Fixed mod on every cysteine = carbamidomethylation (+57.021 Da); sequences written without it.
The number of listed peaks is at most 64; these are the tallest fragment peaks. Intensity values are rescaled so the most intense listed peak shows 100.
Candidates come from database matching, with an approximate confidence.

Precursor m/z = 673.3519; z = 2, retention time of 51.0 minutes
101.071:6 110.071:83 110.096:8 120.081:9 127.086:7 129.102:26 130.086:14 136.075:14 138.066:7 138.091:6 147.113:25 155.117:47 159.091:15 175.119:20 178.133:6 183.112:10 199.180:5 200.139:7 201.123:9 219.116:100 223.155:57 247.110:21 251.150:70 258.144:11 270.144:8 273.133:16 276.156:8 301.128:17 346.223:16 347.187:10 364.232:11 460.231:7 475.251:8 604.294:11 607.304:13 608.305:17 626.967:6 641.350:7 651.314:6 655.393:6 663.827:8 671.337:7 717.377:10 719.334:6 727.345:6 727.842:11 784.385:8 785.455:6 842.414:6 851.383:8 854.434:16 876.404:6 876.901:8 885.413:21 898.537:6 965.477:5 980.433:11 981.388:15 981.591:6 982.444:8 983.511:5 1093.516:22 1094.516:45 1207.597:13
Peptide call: HYM(ox)ITLEVPAR (probable)
Modifications: oxidation on M3 | Precursor error: +2.4 ppm | Bond coverage: 4 of 10 | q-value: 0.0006 | Taxon: Mus musculus | Precursor neutral mass: 1344.689 Da | Order not shown by the fragments: H1-Y2, T5-A10
Fragment matches:
110.071  immonium H
136.075  immonium Y
175.119  y1
273.133  a2
301.128  b2
641.350  precursor-CH4SO^2+
785.455  y7
898.537  y8

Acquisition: In terms of species, the sample is from Mus musculus. Jejunum enterocyte lysates (Triton X-100/NP40); lactose-agarose pull-down with on-bead trypsin/LysC digestion, or Gal3-His Ni-NTA pull-down, SDS-PAGE band, in-gel digestion, StageTip desalting; nanoLC-MS/MS on Q Exactive HF-X or Orbitrap Fusion. Conditions of this sample: strain: C57BL/6; material: jejunum enterocytes. The protein sample was treated with trypsin for digestion. Which fragmentation method? HCD.